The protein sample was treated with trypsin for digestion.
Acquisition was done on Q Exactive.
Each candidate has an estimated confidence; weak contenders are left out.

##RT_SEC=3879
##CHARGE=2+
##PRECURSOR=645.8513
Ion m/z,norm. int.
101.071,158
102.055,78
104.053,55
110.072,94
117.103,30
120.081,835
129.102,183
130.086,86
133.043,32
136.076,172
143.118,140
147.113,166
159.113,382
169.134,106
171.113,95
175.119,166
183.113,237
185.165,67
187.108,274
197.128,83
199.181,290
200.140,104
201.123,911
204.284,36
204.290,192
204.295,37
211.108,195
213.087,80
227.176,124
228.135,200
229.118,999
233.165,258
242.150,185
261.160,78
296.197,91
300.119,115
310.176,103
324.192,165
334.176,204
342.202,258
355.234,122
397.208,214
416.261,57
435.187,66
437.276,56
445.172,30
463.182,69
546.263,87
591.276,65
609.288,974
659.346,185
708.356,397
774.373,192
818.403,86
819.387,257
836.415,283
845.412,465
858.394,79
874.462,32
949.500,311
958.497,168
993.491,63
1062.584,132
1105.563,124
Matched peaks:
- 101.071: Q immonium
- 102.055: a1
- 129.102: y1-H2O
- 130.086: y1-NH3
- 136.076: Y immonium
- 147.113: y1
- 169.134: VP-CO internal
- 197.128: VP internal
- 199.181: II-CO internal
- 200.140: QV-CO internal
- 201.123: a2
- 211.108: b2-H2O
- 213.087: PD internal
- 227.176: II internal
- 228.135: QV internal
- 229.118: b2
- 242.150: IQ internal
- 300.119: PDS internal
- 310.176: y2
- 324.192: b3-H2O
- 342.202: b3
- 355.234: IIQ internal
- 397.208: y3
- 437.276: b4-H2O
- 463.182: PDSY internal
- 591.276: y5-H2O
- 609.288: y5
- 708.356: y6
- 818.403: y7-H2O
- 819.387: y7-NH3
- 836.415: y7
- 949.500: y8
- 1062.584: y9
Match: EVIIQVPDSYK (very strong)
Mods: none
Monoisotopic mass: 1289.6867 Da
Intensity explained: 61%
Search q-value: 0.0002
Precursor neutral mass: 1289.688 Da
Order not fixed by the main ion series: E1-V2, P7-D8